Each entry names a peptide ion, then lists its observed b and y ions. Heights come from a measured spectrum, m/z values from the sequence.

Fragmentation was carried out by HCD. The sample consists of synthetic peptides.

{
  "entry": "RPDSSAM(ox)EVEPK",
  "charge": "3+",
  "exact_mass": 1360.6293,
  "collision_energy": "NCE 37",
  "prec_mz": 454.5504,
  "peaks": {"147.113": [18.4, "y1"], "244.166": [100.0, "y2"], "254.161": [8.7, "b2"], "272.130": [0.7, "b5 2+"], "301.163": [0.5, "y5 2+"], "307.648": [1.6, "b6 2+"], "369.188": [23.0, "b3"], "373.208": [5.2, "y3"], "381.166": [2.1, "b7 2+"], "445.687": [0.7, "b8 2+"], "456.220": [13.3, "b4"], "472.277": [9.3, "y4"], "495.221": [1.4, "b9 2+"], "497.232": [2.5, "y9 2+"], "543.252": [38.7, "b5"], "601.319": [15.9, "y5"], "614.289": [59.2, "b6"], "748.355": [4.2, "y6"], "761.325": [4.1, "b7"], "819.392": [0.8, "y7"], "890.367": [3.9, "b8"]}
}

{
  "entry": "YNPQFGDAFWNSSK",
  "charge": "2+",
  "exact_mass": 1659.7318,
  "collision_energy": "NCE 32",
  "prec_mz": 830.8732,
  "peaks": {"278.114": [36.4, "b2"], "435.220": [42.3, "y4"], "621.299": [30.2, "y5"], "692.320": [53.1, "y12 2+"], "768.367": [35.0, "y6"], "839.405": [27.1, "y7"], "1011.453": [78.7, "y9"], "1158.521": [100.0, "y10"], "1383.633": [15.5, "y12"]}
}

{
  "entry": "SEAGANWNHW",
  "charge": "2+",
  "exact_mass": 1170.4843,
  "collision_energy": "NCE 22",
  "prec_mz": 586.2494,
  "peaks": {"205.097": [5.5, "y1"], "217.082": [95.7, "b2"], "288.119": [29.9, "b3"], "342.156": [6.8, "y2"], "345.140": [9.2, "b4"], "378.664": [0.8, "y5 2+"], "414.183": [2.0, "y6 2+"], "416.178": [11.9, "b5"], "442.694": [1.7, "y7 2+"], "456.199": [13.6, "y3"], "478.212": [55.7, "y8 2+"], "484.204": [2.2, "b9 2+"], "530.221": [5.1, "b6"], "542.733": [4.5, "y9 2+"], "642.278": [20.0, "y4"], "716.300": [3.0, "b7"], "756.321": [36.8, "y5"], "827.358": [16.9, "y6"], "830.343": [1.1, "b8"], "884.380": [60.0, "y7"], "955.417": [100.0, "y8"], "967.402": [3.0, "b9"], "1084.459": [0.5, "y9"]}
}

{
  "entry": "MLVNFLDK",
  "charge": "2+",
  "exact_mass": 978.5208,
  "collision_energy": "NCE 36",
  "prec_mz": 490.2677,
  "peaks": {"147.113": [30.2, "y1"], "245.132": [61.9, "b2"], "262.140": [72.6, "y2"], "344.200": [3.8, "b3"], "375.224": [61.3, "y3"], "458.243": [1.7, "b4"], "522.292": [55.1, "y4"], "605.312": [1.8, "b5"], "636.335": [66.2, "y5"], "735.404": [100.0, "y6"], "848.488": [35.1, "y7"]}
}

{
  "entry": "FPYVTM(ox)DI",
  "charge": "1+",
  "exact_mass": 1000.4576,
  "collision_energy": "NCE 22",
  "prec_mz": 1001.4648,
  "peaks": {"394.164": [25.6, "y3"], "408.192": [45.9, "b3"], "495.212": [69.8, "y4"], "507.260": [100.0, "b4"], "594.280": [43.2, "y5"], "608.308": [54.1, "b5"], "755.343": [58.9, "b6"], "757.344": [31.4, "y6"], "854.396": [31.9, "y7"], "870.370": [97.2, "b7"]}
}